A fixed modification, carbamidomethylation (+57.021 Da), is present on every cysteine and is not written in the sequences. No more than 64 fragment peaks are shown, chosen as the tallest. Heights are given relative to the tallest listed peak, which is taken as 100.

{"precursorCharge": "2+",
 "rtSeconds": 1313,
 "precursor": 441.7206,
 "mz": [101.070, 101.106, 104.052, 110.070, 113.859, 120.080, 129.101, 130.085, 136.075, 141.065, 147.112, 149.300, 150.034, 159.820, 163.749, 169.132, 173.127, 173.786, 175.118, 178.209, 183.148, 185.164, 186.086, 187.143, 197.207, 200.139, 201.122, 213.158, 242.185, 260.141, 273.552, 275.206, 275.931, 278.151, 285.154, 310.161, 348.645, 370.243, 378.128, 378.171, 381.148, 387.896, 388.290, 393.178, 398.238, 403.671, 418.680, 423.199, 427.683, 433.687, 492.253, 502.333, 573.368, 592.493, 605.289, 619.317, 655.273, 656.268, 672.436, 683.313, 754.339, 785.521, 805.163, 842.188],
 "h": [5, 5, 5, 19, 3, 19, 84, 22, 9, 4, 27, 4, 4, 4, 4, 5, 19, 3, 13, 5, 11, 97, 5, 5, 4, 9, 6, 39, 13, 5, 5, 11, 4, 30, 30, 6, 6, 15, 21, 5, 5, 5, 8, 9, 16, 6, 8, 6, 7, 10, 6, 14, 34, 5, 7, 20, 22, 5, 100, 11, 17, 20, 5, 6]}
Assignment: KVFDDMK [0.98]
PTMs: none | Elemental formula: C39H63N9O12S | Mass error: -5.7 ppm | Explained intensity: 27% | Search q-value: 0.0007 | Protein: Beta-lactamase peptidase family S12 (Fjoh_0498, A5FMN3) | Protein's organism: Flavobacterium johnsoniae | Precursor neutral mass: 881.427 Da | Residues the ladder does not order: F3-D4
Explained peaks:
- a1, 101.106
- imm. M, 104.052
- imm. F, 120.080
- y1-H2O, 129.101
- y1-NH3, 130.085
- y1, 147.112
- y2-H2O, 260.141
- y2, 278.151
- y3, 393.178
- b5, 605.289
- y5, 655.273
- y6, 754.339

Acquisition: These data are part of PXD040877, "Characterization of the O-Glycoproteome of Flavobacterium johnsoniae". Sample organism: Flavobacterium johnsoniae UW101. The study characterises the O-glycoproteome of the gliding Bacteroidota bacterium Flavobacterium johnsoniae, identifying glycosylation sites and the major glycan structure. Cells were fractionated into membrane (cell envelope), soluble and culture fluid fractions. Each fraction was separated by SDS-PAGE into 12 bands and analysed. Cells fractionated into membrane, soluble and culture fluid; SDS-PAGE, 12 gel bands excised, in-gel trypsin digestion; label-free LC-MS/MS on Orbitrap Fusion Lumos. Experimental condition: strain: UW101; material: soluble fraction; extract: SDS-PAGE gel bands, trypsin digest. The proteins underwent trypsin digestion. Instrument used: Orbitrap Fusion Lumos.